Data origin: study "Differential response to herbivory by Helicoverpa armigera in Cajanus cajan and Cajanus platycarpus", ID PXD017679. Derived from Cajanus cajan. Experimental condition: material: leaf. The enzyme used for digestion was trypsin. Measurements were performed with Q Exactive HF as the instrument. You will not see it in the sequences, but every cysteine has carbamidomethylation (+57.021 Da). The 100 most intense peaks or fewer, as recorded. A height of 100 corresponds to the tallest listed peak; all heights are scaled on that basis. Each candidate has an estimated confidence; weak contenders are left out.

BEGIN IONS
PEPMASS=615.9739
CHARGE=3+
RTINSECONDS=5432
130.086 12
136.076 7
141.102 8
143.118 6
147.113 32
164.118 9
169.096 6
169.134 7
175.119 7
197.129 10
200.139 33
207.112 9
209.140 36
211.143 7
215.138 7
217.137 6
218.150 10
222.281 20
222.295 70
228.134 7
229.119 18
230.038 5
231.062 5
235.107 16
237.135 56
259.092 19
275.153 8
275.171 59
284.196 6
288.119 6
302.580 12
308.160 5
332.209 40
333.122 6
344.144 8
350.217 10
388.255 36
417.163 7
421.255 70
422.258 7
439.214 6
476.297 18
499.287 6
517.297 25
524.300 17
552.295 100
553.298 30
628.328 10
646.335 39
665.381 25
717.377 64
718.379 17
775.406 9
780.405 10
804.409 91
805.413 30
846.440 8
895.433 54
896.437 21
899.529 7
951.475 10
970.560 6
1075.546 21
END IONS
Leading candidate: HVLAMLDDFSAEELGAK
Est. probability: 99%
Calculated monoisotopic mass: 1844.8978 Da; Mass error: +1.1 ppm; Bonds covered: 15 of 16; Species: Cajanus cajan; Precursor neutral mass: 1844.900 Da
Fragment ions: y1 147.113 | y2 218.150 | y3 275.171 | y4 388.255 | y5 517.297 | y6 646.335 | y7 717.377 | y8 804.409 | y9 951.475 | b2 237.135 | b3 350.217 | b4 421.255 | b5 552.295 | b6 665.381 | b7 780.405 | b8 895.433 | y1-NH3 130.086 | y2-H2O 200.139 | y5-H2O 499.287 | y6-H2O 628.328 | b3-H2O 332.209 | b8-H2O(2+) 439.214 | a2 209.140 | a5 524.300 | int FS-CO 207.112 | int LD 229.119 | int DD 231.062 | int FS 235.107 | int EE 259.092 | int VLA 284.196 | int SAE 288.119 | int LDD 344.144 | int SAEE 417.163 | b4 isotope 422.258 | b5 isotope 553.298 | y7 isotope 718.379 | y8 isotope 805.413 | b8 isotope 896.437